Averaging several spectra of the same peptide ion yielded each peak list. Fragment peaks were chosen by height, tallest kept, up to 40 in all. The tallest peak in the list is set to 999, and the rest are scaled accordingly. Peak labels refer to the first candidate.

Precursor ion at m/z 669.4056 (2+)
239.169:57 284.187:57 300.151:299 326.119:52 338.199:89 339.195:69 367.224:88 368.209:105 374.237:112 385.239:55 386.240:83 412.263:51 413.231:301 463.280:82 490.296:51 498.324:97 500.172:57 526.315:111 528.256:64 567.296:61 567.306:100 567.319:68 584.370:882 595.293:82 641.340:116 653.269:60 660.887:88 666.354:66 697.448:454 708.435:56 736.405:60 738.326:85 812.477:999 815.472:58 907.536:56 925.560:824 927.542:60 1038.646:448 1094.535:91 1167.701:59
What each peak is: y3 374.237 | y5 584.370 | y6 697.448 | y7 812.477 | y8 925.560 | y8^2 463.280 | y9 1038.646 | y10 1167.701 | b3 300.151 | b4 413.231 | b5 526.315 | b6 641.340 | y8-H2O 907.536 | b7-H2O 736.405 | a4 385.239 | a5 498.324 | prec-NH3^2 660.887 | PIQ internal 339.195
Candidate: GLELLDLPIQVK
Conf.: 99%
Elemental formula: C62H108N14O18
Intensity explained: 77%
Bond coverage: 7 of 11

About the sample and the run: Biological source: Zea mays. Acquired with CID fragmentation.